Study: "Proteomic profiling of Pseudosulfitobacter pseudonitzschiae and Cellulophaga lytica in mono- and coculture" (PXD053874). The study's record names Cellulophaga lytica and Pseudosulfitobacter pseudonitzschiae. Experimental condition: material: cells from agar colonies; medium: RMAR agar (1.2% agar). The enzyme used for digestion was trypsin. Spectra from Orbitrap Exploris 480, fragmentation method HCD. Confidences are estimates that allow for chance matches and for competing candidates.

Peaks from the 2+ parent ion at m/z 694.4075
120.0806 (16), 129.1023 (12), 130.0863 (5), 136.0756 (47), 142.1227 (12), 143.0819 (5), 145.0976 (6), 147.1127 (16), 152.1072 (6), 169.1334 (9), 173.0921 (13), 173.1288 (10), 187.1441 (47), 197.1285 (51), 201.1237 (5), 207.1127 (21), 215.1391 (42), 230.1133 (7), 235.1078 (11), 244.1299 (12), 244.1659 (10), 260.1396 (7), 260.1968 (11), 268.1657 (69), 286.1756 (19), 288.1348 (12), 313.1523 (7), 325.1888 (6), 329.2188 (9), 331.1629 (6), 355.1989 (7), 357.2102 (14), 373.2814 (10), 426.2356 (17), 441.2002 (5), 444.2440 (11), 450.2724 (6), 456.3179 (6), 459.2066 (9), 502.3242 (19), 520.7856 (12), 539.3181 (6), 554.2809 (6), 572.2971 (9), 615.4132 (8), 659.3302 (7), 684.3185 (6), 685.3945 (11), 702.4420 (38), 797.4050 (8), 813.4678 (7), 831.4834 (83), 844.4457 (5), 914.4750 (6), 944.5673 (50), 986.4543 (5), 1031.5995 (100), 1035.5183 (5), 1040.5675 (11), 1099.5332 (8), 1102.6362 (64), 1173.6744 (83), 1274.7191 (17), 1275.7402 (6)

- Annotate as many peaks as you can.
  {"y1 +K": 147.1127, "y2 +I": 260.1968, "y3 +I": 373.2814, "y4 +E": 502.3242, "y5 +I": 615.4132, "y6 +S": 702.4420, "y7 +E": 831.4834, "y8 +I": 944.5673, "y9 +S": 1031.5995, "y10 +A": 1102.6362, "y11 +A": 1173.6744, "y12 +T": 1274.7191, "b2 +LT": 215.1391, "b3 +A": 286.1756, "b4 +A": 357.2102, "b5 +S": 444.2440, "y1-18": 129.1023, "y1-17": 130.0863, "y7-18": 813.4678, "b2-18": 197.1285, "b3-18": 268.1657, "b5-18": 426.2356, "b6-18": 539.3181, "a2": 187.1441, "a4": 329.2188, "p-18^2": 685.3945, "internal AA": 143.0819, "internal TA-28": 145.0976, "internal TA": 173.0921, "internal SI-28": 173.1288, "internal SI": 201.1237, "internal AAS": 230.1133, "internal TAA": 244.1299, "internal TAAS": 331.1629, "internal ESIE": 459.2066}

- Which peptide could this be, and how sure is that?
  1. LTAASIESIEIIK: almost certain, 99%

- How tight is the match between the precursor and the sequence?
  Expected m/z 694.4058; deviation +2.5 ppm.

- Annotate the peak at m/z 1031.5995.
  m/z 1031.5995 is identified as y9, representing the last 9 residues (SIESIEIIK), charge 1+.

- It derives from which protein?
  TonB-dependent receptor plug (Celly_0153, F0RGG3, Cellulophaga lytica), residues 128 to 140.